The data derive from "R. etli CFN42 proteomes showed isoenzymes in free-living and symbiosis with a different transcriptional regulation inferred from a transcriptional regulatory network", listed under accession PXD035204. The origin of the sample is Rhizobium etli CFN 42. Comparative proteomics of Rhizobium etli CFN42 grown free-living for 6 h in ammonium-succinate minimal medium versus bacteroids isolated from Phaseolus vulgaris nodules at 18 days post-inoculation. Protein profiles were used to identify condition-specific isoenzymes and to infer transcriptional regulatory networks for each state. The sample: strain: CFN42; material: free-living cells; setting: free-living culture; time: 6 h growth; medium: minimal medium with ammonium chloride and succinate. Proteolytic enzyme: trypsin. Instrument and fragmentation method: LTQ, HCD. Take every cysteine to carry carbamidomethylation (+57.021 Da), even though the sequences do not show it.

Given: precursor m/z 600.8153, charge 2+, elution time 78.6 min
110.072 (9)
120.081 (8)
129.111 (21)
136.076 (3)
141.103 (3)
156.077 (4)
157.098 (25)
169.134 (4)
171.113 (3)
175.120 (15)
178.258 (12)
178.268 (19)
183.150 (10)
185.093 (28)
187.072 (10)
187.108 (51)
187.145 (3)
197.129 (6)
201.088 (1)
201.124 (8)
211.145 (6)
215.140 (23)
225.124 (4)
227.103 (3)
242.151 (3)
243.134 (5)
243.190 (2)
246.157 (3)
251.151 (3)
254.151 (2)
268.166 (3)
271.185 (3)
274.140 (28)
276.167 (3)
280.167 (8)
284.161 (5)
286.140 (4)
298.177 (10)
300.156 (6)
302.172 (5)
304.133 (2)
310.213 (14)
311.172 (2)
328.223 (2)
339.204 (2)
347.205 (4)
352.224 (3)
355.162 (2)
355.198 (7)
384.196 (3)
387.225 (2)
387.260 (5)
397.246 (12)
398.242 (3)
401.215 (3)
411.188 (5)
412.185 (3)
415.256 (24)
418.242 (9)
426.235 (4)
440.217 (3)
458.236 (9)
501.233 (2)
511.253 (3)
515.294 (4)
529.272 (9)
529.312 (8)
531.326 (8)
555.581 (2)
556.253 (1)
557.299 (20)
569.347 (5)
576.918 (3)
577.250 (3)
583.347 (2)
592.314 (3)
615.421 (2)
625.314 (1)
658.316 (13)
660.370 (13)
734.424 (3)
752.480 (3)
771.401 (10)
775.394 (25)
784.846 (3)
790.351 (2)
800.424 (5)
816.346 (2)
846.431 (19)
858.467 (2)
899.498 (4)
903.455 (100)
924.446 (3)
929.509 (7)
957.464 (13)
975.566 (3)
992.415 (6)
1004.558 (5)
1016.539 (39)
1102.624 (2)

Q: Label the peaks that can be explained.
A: 175.120 [y1], 276.167 [y2], 347.205 [y3], 418.242 [y4], 531.326 [y5], 660.370 [y6], 775.394 [y7], 846.431 [y8], 903.455 [y9], 1016.539 [y10], 557.299 [y11++], 185.093 [b2], 298.177 [b3], 355.198 [b4], 426.235 [b5], 401.215 [y4-NH3], 280.167 [b3-H2O], 157.098 [a2], 398.242 [a5], 242.151 [LGA internal], 268.166 [PLG internal], 339.204 [PLGA internal]

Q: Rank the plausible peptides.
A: SPLGADEIAATR (confidence 0.99)